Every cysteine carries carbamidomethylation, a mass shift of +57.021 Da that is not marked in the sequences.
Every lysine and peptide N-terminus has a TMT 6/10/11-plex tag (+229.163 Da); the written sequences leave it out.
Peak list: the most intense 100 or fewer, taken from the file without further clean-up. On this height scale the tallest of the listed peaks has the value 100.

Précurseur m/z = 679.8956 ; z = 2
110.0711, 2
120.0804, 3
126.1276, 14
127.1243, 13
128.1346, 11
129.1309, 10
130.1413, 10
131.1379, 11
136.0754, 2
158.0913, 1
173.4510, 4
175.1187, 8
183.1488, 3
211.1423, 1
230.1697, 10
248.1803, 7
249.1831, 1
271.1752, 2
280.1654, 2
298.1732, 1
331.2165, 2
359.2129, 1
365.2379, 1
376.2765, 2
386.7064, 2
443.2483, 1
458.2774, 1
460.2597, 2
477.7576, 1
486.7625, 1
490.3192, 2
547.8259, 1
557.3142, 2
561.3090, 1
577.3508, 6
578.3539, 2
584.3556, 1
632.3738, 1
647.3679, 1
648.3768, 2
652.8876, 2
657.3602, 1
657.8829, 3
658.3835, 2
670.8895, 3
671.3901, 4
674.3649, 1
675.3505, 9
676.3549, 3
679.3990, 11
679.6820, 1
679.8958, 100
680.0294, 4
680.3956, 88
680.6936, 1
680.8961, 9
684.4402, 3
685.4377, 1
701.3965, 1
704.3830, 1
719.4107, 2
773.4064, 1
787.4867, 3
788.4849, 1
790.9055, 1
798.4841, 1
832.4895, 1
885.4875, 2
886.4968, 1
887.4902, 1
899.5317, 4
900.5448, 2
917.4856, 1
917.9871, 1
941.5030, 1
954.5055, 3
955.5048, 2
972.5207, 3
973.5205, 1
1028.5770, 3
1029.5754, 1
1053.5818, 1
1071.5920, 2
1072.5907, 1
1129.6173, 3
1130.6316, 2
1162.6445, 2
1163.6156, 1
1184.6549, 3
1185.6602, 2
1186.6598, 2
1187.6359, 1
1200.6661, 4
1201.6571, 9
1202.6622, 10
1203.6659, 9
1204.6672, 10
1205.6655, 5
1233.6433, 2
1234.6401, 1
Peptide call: TETNPLSVLR
Est. probability: 99%
PTMs: only the fixed ones
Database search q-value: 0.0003
Measured neutral mass: 1357.777 Da
Stretches of unproven order: P5-L6
Peak identities: 679.8958: precursor^2; 680.3956: precursor^2 M+1; 126.1276: reporter; 127.1243: reporter; 128.1346: reporter; 131.1379: reporter; 130.1413: reporter; 230.1697: intact tag; 129.1309: reporter; 675.3505: b4; 680.8961: precursor^2 M+2; 175.1187: y1; 671.3901: precursor-NH3^2; 899.5317: y8; 670.8895: precursor-H2O^2; 684.4402: y6; 954.5055: b7-H2O; 972.5207: b7; 676.3549: b4 M+1; 1028.5770: y9; 885.4875: b6; 460.2597: b2; 331.2165: b1; 271.1752: y2-NH3; 1071.5920: b8; 955.5048: b7-H2O M+1; 1053.5818: b8-H2O; 1029.5754: y9 M+1; 973.5205: b7 M+1; 798.4841: y7; 1072.5907: b8 M+1; 886.4968: b6 M+1; 561.3090: b3; 685.4377: y6 M+1; 158.0913: y1-NH3

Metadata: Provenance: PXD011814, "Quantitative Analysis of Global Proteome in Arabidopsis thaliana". The sample material stems from Arabidopsis thaliana. Quantitative proteomics of Arabidopsis thaliana seedlings comparing the gr1 mutant with wild type. Samples were TMT 6-plex labelled, pooled and fractionated by high pH reverse-phase HPLC, so each run is one fraction of the mixed sample. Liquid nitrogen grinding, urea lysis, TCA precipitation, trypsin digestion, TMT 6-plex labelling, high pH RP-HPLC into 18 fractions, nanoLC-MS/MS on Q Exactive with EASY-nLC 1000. The sample: material: seedling. Protease for the digest: trypsin. Instrument: Q Exactive (fragmentation by HCD).